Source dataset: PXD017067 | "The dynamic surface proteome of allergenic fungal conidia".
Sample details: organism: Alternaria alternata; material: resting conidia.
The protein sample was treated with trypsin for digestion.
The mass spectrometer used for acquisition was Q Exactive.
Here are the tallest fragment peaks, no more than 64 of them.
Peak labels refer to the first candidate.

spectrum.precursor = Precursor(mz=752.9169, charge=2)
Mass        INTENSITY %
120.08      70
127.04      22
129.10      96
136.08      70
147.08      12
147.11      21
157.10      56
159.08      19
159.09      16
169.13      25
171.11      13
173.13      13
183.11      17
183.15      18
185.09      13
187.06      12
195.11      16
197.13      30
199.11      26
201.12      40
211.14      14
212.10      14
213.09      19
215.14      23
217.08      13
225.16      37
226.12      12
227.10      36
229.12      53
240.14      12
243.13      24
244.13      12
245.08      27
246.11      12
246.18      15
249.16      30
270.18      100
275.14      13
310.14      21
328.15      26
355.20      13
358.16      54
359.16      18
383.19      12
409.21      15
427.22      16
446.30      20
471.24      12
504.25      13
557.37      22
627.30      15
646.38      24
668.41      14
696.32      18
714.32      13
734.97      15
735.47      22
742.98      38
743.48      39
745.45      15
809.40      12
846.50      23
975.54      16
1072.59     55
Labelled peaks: [(147.11, "y1"), (246.18, "y2"), (646.38, "y6"), (745.45, "y7"), (846.50, "y8"), (975.54, "y9"), (1072.59, "y10"), (157.10, "b2"), (270.18, "b3"), (129.10, "a2"), (310.14, "internal PET-H2O"), (328.15, "internal PET"), (427.22, "internal PETV"), (627.30, "internal PETVAE"), (136.08, "Y immonium")]
Candidate: GVLYPETVAESIVK
Estimated probability: 99%
Lower-ranked matches: none
Mods: none; Chemical formula: C69H113N15O22; Mass error: +0.5 ppm; Explained intensity: 35%; Protein: Short-chain dehydrogenase/reductase 3 (AA0117_g4887, A0A177DAZ4); Neutral mass: 1503.819 Da; Order not shown by the fragments: G1-V2, A9-I12